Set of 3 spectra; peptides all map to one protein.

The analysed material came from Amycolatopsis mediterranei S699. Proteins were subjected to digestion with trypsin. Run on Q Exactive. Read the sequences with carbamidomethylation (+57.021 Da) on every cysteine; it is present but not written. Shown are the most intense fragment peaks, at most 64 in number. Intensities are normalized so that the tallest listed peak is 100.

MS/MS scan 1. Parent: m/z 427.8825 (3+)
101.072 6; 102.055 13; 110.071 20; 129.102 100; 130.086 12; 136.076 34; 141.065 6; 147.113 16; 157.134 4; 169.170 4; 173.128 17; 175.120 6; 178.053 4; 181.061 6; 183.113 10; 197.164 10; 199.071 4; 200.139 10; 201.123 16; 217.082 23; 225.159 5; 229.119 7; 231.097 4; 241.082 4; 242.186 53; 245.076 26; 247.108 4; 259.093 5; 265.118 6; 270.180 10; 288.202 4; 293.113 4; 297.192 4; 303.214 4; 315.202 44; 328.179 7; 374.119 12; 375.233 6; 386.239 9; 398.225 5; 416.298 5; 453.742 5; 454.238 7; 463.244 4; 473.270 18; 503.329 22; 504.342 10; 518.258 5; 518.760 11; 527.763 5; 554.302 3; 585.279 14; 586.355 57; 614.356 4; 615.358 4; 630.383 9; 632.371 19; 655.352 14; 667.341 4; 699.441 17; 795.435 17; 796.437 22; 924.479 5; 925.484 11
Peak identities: 147.11 y1, 303.21 y2, 416.30 y3, 503.33 y4, 632.37 y5, 795.44 y6, 398.23 y6²⁺, 924.48 y7, 229.12 b2, 129.10 y1-H2O, 130.09 y1-NH3, 200.14 y3-NH3²⁺, 614.36 y5-H2O, 453.74 y7-H2O²⁺, 518.26 y8-H2O²⁺, 201.12 a2, 374.12 int(DEE), 102.06 E immonium, 136.08 Y immonium
Putative peptide: LDEEYESLRK
Posterior probability: 99%

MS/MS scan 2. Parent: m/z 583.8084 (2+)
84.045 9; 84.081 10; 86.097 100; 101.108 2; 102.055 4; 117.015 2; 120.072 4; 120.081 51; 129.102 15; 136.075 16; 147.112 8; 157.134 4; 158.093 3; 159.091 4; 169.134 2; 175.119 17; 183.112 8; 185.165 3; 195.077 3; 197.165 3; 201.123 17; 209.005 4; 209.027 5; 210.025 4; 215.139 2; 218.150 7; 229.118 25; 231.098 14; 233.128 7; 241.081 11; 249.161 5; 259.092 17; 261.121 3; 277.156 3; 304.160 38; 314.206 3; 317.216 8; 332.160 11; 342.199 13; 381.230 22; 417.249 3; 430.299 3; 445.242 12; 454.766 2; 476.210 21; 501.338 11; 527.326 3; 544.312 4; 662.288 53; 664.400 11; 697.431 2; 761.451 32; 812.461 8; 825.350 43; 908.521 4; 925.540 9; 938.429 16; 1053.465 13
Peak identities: 147.11 y1, 218.15 y2, 317.22 y3, 430.30 y4, 501.34 y5, 664.40 y6, 761.45 y7, 381.23 y7²⁺, 908.52 y8, 454.77 y8²⁺, 259.09 b2, 129.10 y1-H2O, 201.12 y2-NH3, 241.08 b2-H2O, 102.06 a1, 231.10 a2, 233.13 int(PY-CO), 261.12 int(PY), 332.16 int(PYA), 445.24 int(PYAI), 544.31 int(PYAIV), 84.05 E-H2O immonium, 84.08 K-NH3 immonium, 86.10 L/I immonium, 101.11 K immonium, 120.08 F immonium, 136.08 Y immonium
Putative peptide: EEFPYAIVAK
Posterior probability: 99%
Looks chimeric with: LDIYWGDER (2+, m/z 583.78): 175.12 y1, 229.12 b2, 304.16 y2, 342.20 b3, 476.21 y4, 662.29 y5, 825.35 y6, 938.43 y7, 1053.47 y8

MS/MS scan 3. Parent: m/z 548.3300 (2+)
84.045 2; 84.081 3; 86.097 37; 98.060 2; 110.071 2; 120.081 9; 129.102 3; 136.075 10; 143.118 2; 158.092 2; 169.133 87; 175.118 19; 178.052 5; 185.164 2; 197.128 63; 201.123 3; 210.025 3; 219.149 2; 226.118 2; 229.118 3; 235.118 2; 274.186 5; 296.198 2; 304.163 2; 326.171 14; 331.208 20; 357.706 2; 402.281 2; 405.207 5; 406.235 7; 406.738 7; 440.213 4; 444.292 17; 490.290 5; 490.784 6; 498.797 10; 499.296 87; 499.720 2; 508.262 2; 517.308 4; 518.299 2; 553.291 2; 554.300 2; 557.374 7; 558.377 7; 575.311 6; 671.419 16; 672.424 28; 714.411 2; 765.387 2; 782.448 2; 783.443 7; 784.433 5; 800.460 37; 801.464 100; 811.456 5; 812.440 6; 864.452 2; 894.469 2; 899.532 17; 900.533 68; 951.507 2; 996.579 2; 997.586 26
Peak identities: 175.12 y1, 274.19 y2, 331.21 y3, 444.29 y4, 557.37 y5, 671.42 y6, 800.46 y7, 899.53 y8, 996.58 y9, 498.80 y9²⁺, 197.13 b2, 296.20 b3, 158.09 y1-NH3, 782.45 y7-H2O, 783.44 y7-NH3, 169.13 a2, 201.12 int(VE-CO), 229.12 int(VE), 326.17 int(PVE), 440.21 int(PVEN), 84.05 E-H2O immonium, 86.10 L/I immonium
Putative peptide: VPVENLIGVR
Posterior probability: 99%

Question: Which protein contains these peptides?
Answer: Acyl-CoA dehydrogenase (RAM_40710, A0A9R0P5G8).

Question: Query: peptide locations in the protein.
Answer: LDEEYESLRK (6-15), EEFPYAIVAK (36-45), VPVENLIGVR (223-232).

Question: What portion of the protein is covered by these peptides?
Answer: Sequence coverage: 30/384 residues, 8%.